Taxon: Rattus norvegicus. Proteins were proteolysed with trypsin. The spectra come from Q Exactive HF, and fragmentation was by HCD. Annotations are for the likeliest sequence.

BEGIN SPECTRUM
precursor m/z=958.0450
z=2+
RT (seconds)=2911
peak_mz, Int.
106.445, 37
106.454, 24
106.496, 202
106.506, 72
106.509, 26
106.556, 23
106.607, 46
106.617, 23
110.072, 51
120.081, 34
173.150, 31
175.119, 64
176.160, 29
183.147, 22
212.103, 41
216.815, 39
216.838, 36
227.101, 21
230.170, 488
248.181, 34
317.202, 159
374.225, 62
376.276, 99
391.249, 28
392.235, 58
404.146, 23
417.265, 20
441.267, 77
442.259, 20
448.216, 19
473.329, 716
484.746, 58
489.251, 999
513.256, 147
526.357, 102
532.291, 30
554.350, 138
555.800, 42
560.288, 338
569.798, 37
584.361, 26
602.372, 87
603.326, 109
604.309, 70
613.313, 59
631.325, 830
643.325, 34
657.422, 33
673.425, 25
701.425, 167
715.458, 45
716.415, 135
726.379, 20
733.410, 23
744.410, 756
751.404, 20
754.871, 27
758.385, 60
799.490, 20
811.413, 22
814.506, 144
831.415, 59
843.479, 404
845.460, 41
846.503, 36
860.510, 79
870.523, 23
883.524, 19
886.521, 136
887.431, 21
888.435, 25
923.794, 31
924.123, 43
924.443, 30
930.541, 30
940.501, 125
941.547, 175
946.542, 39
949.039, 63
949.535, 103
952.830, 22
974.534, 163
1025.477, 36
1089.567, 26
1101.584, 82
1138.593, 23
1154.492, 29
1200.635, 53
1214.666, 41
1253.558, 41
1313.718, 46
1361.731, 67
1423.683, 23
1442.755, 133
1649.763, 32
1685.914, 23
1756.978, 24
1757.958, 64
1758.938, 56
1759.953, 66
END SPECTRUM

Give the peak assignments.
376.276 [y1 +K(tmt)] | 473.329 [y2 +P] | 602.372 [y3 +E] | 715.458 [y4 +I] | 941.547 [y6 +PE] | 1101.584 [y7 +C(cam)] | 1214.666 [y8 +L] | 1361.731 [y9 +F] | 441.267 [b2 +(tmt)-PN] | 554.350 [b3 +I] | 701.425 [b4 +F] | 814.506 [b5 +L] | 974.534 [b6 +C(cam)] | 1200.635 [b8 +PE] | 1313.718 [b9 +I] | 1442.755 [b10 +E] | 584.361 [y3-H2O] | 526.357 [a3] | 673.425 [a4] | 946.542 [a6] | 949.039 [precursor-H2O 2+] | 949.535 [precursor-NH3 2+] | 120.081 [imm. F] | 230.170 [whole tag]

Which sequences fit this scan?
(tmt)-PNIFLC(cam)PEIEPK(tmt) 0.99

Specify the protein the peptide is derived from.
SWI/SNF related, matrix associated, actin dependent regulator of chromatin, subfamily c, member 2 (Smarcc2, D4A510), residues 140 to 151; number of other genes with the same peptide: 1.

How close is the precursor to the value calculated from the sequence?
The theoretical m/z is 958.0418, which gives an error of +3.3 ppm.

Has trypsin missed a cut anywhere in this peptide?
Zero missed sites.

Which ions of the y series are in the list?
y1, y2, y3, y4, y6, y7, y8 and y9.